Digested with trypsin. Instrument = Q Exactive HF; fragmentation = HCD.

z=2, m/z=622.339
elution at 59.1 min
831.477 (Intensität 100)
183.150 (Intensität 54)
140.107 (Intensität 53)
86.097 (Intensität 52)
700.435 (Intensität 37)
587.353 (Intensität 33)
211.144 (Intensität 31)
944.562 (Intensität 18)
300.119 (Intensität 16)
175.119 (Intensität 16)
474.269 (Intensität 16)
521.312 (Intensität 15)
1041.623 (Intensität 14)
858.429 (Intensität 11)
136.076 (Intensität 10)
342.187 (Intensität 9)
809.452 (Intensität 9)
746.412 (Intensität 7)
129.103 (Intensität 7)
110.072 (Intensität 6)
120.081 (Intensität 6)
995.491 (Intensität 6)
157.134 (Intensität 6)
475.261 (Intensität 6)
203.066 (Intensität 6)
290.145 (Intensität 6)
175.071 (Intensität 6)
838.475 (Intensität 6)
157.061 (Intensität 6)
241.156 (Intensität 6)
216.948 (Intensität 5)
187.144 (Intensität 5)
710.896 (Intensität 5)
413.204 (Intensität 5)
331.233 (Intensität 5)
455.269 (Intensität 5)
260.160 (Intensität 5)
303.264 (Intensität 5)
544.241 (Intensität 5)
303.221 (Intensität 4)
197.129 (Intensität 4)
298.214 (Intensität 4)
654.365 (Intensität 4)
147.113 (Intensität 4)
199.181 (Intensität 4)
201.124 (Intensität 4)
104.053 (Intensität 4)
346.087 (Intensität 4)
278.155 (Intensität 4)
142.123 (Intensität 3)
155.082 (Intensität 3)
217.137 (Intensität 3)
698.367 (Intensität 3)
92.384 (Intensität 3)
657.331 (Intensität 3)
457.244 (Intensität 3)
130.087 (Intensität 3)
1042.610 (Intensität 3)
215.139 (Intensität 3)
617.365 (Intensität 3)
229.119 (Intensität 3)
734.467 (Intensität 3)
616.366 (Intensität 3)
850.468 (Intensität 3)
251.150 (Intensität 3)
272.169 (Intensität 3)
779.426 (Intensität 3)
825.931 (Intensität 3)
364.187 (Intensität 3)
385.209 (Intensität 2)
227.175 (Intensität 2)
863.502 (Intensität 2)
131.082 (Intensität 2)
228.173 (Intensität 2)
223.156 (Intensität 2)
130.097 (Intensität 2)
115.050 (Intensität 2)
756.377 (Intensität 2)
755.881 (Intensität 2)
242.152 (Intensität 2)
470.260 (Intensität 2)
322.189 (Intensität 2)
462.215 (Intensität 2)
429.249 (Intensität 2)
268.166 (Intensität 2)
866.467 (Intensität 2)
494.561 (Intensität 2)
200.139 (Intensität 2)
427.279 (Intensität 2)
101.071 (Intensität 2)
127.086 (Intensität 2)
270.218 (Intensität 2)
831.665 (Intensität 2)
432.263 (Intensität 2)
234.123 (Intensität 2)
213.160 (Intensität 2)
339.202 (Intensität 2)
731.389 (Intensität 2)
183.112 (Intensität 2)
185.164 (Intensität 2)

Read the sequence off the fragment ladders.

For precursor m/z 622.339 and charge 2+: neutral mass 1242.663 Da.

y fragments, read from the C-terminus, starting with one water and one proton (19.018):
y1 175.119: +156.101 = R
y2 290.145: +115.026 = D
y(n) 474.269: +184.124 = a gap consistent with A + L/I
y(n) 587.353: +113.084 = L/I
y(n) 700.435: +113.082 = L/I
y(n) 831.477: +131.042 = M
y(n) 944.562: +113.085 = L/I
y(n) 1041.623: +97.061 = P
Subtract the last y ion from the whole peptide (MH+): 202.05 = a gap consistent with D + S

b series from the N-terminal end, starting value H+ (1.007):
b2 203.066: +202.059 = a gap consistent with A + M, or C + V, or D + S
b3 300.119: +97.053 = P
b4 413.204: +113.085 = L/I
b5 544.241: +131.037 = M
b6 657.331: +113.090 = L/I

That gives <202.059>PLMLL<184.124>DR; these steps do not settle the rest. L = Leu or Ile.

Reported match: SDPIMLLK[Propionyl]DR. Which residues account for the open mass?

202.059 = SD (calculated 202.059)
184.124 = K[Propionyl] (calculated 184.121)
Total: 1242.664 Da calculated, 1242.663 Da from the precursor.

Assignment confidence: 90%
Annotated peaks: {"175.119": "y1", "290.145": "y2", "474.269": "y3", "587.353": "y4", "700.435": "y5", "831.477": "y6", "944.562": "y7", "1041.623": "y8", "521.312": "y8 2+", "203.066": "b2", "300.119": "b3", "413.204": "b4", "544.241": "b5", "657.331": "b6", "457.244": "y3-NH3", "175.071": "a2", "385.209": "a4", "183.150": "int PI-CO", "199.181": "int LL-CO", "211.144": "int PI", "227.175": "int LL", "270.218": "int LK[Propionyl]-CO", "298.214": "int LK[Propionyl]", "342.187": "int PIM", "455.269": "int PIML", "86.097": "L/I immonium", "104.053": "M immonium"}